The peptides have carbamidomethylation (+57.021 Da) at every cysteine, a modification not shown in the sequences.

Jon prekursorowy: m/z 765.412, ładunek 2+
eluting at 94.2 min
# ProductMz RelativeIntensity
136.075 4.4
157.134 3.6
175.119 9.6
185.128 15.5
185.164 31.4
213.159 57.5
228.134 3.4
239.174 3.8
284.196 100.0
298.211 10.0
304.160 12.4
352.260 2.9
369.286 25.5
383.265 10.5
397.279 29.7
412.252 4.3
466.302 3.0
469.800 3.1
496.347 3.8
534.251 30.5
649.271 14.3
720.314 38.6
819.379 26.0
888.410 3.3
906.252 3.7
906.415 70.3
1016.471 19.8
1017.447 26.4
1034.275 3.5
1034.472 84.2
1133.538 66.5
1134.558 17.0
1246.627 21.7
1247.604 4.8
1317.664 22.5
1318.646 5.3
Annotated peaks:
mz,ion
175.12,y1+ +R
304.16,y2+ +E
534.25,y4+ +TE
649.27,y5+ +D
720.31,y6+ +A
819.38,y7+ +V
906.42,y8+ +S
1034.47,y9+ +Q
1133.54,y10+ +V
1246.63,y11+ +L
1317.66,y12+ +A
213.16,b2+ +VL
284.20,b3+ +A
397.28,b4+ +L
496.35,b5+ +V
888.41,y8-H2O+
1016.47,y9-H2O+
1017.45,y9-NH3+
185.16,a2+
369.29,a4+
157.13,LA-CO internal
185.13,LA internal
228.13,VQ internal
298.21,LAL internal
412.25,ALVQ internal
Top hit: VLALVQSVADTEER - 99%
PTMs: none | Share of listed intensity explained: 92% | Backbone bonds with an ion: 11 of 13 | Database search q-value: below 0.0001 | Protein: Vacuolar protein 8 (CHLRE_01g032000v5, A0A2K3E6S2) | Location: 101-114 | Order not shown by the fragments: V1-L2, T11-E12

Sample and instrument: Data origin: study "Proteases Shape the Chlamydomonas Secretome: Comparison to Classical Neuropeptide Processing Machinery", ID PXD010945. Taxon: Chlamydomonas reinhardtii. Sample details: material: soluble secretome of mating gametes; extract: SDS-PAGE gel slice, tryptic digest. The protease used was trypsin. Instrument: Orbitrap Fusion.